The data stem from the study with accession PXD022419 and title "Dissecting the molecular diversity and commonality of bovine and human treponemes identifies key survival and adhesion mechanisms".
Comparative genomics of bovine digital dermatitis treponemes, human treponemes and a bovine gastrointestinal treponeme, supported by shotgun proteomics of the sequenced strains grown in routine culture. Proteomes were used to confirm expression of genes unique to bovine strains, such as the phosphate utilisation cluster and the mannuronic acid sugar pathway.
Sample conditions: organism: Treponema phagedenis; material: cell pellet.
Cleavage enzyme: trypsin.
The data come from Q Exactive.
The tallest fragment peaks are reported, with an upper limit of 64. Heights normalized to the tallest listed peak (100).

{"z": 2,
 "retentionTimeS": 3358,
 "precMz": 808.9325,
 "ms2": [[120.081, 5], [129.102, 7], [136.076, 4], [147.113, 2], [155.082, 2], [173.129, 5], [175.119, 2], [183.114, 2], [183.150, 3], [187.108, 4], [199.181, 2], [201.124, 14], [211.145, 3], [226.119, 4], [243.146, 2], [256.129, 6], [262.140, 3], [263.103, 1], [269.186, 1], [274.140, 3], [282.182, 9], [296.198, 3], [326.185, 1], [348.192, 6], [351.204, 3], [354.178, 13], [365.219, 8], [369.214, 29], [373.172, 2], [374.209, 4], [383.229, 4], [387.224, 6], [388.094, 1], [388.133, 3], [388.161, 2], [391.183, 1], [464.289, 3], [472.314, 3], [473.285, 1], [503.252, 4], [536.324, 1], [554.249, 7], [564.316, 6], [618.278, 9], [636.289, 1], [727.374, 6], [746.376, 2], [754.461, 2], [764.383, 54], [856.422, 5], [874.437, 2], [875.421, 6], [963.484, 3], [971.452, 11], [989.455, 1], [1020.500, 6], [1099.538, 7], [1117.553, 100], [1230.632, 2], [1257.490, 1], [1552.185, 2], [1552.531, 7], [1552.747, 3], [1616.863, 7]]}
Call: LSVSIPGAQPLYEDK, 99%
Modified residues: none
Calculated monoisotopic mass: 1615.8457 Da
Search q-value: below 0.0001
Residues the ladder does not order: L1-S2, V3-S4, A8-Q9, P10-L11
Peak assignments:
y(1)-H2O: 129.102
Y immonium: 136.076
y(1): 147.113
int(PG): 155.082
a(2): 173.129
b(2)-H2O: 183.114
int(IP-CO): 183.150
int(SV): 187.108
b(2): 201.124
int(IP): 211.145
int(QP): 226.119
int(SVS-H2O): 256.129
y(2): 262.140
int(SVS): 274.140
b(3)-H2O: 282.182
int(PGAQ): 354.178
b(4)-H2O: 369.214
y(3)-H2O: 373.172
int(PLY): 374.209
b(4): 387.224
y(3): 391.183
int(PLYE): 503.252
y(4): 554.249
int(PGAQPL): 564.316
int(PLYED): 618.278
y(6)-H2O: 746.376
y(6): 764.383
y(7)-H2O: 874.437
y(7)-NH3: 875.421
y(8): 963.484
y(9): 1020.500
y(10)-H2O: 1099.538
y(10): 1117.553
y(11): 1230.632
parent: 1616.863